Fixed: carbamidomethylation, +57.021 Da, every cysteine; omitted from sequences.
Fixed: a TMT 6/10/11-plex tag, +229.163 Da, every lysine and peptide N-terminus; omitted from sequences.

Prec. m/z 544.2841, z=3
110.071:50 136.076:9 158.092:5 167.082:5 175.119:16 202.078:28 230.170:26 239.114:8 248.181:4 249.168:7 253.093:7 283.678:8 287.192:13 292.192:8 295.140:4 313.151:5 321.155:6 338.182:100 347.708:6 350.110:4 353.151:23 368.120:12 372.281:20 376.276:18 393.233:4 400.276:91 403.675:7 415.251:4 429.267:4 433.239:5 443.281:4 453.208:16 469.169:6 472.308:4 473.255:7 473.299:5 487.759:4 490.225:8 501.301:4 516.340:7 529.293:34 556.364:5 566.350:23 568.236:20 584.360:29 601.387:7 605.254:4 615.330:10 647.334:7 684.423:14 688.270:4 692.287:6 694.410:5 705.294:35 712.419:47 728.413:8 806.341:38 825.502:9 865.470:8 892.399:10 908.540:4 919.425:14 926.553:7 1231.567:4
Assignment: GIPSQLTHDDYR, 0.99
PTMs: only the fixed ones
Formula: C68[13C]4H112N19[15N]O23
Precursor error: -0.6 ppm
Explained intensity: 75%
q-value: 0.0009
From protein: DUF2723 domain-containing protein (EU348_11280, A0A411DN68)
Neutral mass: 1629.830 Da
Termini: one end was not made by the enzyme
Order not fixed by the main ion series: P3-S4
Explained peaks:
175.119	y1
338.182	y2
453.208	y3
568.236	y4
705.294	y5
353.151	y5^2
806.341	y6
403.675	y6^2
919.425	y7
1231.567	y10
287.192	b1
400.276	b2
584.360	b4
712.419	b5
825.502	b6
926.553	b7
647.334	b10^2
158.092	y1-17
321.155	y2-17
688.270	y5-17
566.350	b4-18
694.410	b5-18
908.540	b7-18
372.281	a2
556.364	a4
684.423	a5
239.114	int. TH
253.093	int. HD
295.140	int. PSQ-18
313.151	int. PSQ
368.120	int. HDD
469.169	int. THDD
110.071	imm(H)
136.076	imm(Y)
230.170	whole tag

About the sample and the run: Taxonomy: Chryseobacterium sp. P567. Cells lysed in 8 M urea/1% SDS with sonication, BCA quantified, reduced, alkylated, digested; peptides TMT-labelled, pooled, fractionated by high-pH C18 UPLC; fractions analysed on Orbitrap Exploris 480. Sample details: strain: WX1; material: cells; time: 24 h; medium: doxycycline degradation medium. Proteolytic enzyme: trypsin. The spectra come from Orbitrap Exploris 480, and fragmentation was by HCD.